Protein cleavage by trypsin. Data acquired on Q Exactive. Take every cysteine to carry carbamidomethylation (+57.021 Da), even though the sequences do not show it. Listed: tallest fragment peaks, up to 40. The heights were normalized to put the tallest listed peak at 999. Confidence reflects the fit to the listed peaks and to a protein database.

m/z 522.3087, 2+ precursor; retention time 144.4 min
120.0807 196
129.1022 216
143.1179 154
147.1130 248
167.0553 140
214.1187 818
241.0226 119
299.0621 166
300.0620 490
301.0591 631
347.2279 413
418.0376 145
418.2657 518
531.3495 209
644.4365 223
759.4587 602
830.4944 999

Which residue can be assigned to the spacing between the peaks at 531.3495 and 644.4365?
Here the gap is 113.0870, a match for leucine or isoleucine (L/I) with its residue mass of 113.0841.

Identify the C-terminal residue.
Lysine, written K.

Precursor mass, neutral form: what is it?
Neutral mass = 2 × (m/z − 1.00728) = 1042.603 Da.

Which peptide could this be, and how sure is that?
GGVADLIASIK
Reliability: 99%
Lower-ranked matches: none close

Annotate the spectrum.
830.4944 [y8], 214.1187 [b3], 759.4587 [y7], 418.2657 [y4], 347.2279 [y3], 147.1130 [y1], 644.4365 [y6], 129.1022 [y1-H2O], 531.3495 [y5]

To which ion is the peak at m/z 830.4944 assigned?
For m/z 830.4944, the assignment is y8: the last 8 residues (ADLIASIK), charge 1+.

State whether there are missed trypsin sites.
Missed sites: 0.